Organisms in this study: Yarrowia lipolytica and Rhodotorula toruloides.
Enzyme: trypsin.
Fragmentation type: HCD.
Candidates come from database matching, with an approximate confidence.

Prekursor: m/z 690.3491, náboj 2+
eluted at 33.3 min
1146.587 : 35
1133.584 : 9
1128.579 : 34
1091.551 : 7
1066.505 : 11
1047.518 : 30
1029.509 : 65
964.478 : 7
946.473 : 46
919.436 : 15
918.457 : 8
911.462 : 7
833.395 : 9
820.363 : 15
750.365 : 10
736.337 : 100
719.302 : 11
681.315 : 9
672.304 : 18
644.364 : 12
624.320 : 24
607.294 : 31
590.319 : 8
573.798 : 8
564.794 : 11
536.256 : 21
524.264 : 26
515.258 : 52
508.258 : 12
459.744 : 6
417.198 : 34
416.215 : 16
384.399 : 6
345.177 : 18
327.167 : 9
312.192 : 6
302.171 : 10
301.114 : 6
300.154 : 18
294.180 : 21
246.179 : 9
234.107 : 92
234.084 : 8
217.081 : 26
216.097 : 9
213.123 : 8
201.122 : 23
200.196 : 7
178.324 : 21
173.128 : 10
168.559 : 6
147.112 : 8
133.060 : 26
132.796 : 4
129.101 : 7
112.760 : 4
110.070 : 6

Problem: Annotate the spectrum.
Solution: 736.34 -> b7, 234.11 -> y2, 1029.51 -> b10-H2O, 515.26 -> b10-H2O 2+, 946.47 -> b9, 1146.59 -> b11, 1128.58 -> b11-H2O, 417.20 -> b8 2+, 607.29 -> b6, 1047.52 -> b10, 217.08 -> y2-NH3, 133.06 -> y1, 524.26 -> b10 2+, 624.32 -> b12 2+, 201.12 -> int TV, 294.18 -> int PIT-H2O, 536.26 -> b5, 416.22 -> y4-H2O, 644.36 -> y6, 508.26 -> a5, 564.79 -> b11-H2O 2+, 719.30 -> b7-NH3, 302.17 -> int TVT, 173.13 -> int TV-CO, 833.40 -> b8, 216.10 -> y2-H2O, 573.80 -> b11 2+, 312.19 -> int PIT, 110.07 -> imm. H

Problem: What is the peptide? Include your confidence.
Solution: VNNHAAEPITVTN, confident, 99%

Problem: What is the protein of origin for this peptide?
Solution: BY PROTMAP: gi|472581179|gb|EMS18928.1| signal sequence receptor alpha chain [Rhodosporidium toruloides NP11] gi|647402825|emb|CDR49026.1| RHTO0S22e01552g1_1 [Rhodosporidium toruloides] (FGENESH: predicted gene_15.151, A0A0K3CMZ9, Rhodotorula toruloides), residues 54 to 66.